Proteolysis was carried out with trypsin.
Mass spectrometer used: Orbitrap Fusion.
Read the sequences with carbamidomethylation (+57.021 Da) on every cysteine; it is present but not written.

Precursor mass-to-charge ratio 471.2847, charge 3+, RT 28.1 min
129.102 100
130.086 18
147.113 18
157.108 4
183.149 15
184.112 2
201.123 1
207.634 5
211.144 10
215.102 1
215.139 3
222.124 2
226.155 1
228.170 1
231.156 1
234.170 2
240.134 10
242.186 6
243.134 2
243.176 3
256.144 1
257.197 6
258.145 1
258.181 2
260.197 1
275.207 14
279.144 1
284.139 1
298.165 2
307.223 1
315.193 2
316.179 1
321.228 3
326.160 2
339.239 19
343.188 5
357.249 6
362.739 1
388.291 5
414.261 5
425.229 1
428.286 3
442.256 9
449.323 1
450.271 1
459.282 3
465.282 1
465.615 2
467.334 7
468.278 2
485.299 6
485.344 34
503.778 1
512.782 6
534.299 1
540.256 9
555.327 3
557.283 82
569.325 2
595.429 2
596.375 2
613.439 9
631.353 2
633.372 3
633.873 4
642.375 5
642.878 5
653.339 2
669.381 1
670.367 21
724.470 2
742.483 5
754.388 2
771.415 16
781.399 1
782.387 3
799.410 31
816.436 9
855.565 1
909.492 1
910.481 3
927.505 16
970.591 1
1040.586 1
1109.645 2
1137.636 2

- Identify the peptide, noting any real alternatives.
  RWVDLEKPLKK, secure, 99%

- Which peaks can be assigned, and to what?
  147.113 -> y1 | 275.207 -> y2 | 388.291 -> y3 | 485.344 -> y4 | 243.176 -> y4^2 | 613.439 -> y5 | 307.223 -> y5^2 | 742.483 -> y6 | 855.565 -> y7 | 428.286 -> y7^2 | 970.591 -> y8 | 343.188 -> b2 | 442.256 -> b3 | 557.283 -> b4 | 279.144 -> b4^2 | 670.367 -> b5 | 799.410 -> b6 | 927.505 -> b7 | 512.782 -> b8^2 | 1137.636 -> b9 | 569.325 -> b9^2 | 633.372 -> b10^2 | 129.102 -> y1-H2O | 130.086 -> y1-NH3 | 257.197 -> y2-H2O | 258.181 -> y2-NH3 | 467.334 -> y4-H2O | 724.470 -> y6-H2O | 362.739 -> y6-H2O^2 | 326.160 -> b2-NH3 | 425.229 -> b3-NH3 | 540.256 -> b4-NH3 | 653.339 -> b5-NH3 | 781.399 -> b6-H2O | 782.387 -> b6-NH3 | 909.492 -> b7-H2O | 910.481 -> b7-NH3 | 503.778 -> b8-H2O^2 | 315.193 -> a2 | 414.261 -> a3 | 642.375 -> a5 | 771.415 -> a6 | 1109.645 -> a9 | 465.282 -> p-H2O^3 | 183.149 -> internal-PL-CO | 211.144 -> internal-PL | 215.102 -> internal-VD | 215.139 -> internal-LE-CO | 226.155 -> internal-KP | 240.134 -> internal-EK-H2O | 242.186 -> internal-LK | 243.134 -> internal-LE | 258.145 -> internal-EK | 339.239 -> internal-KPL | 468.278 -> internal-LEKP | 633.873 -> b10^2 13C

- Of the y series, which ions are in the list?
  y1, y2, y3, y4, y5, y6, y7 and y8.

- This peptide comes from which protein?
  Tyrosine-protein phosphatase non-receptor type 21 (PTPN21, Q16825), residues 76 to 86.

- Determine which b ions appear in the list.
  b2, b3, b4, b5, b6, b7, b8, b9 and b10.

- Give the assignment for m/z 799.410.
  Peak m/z 799.410 -> b6: the first 6 residues (RWVDLE), charge 1+.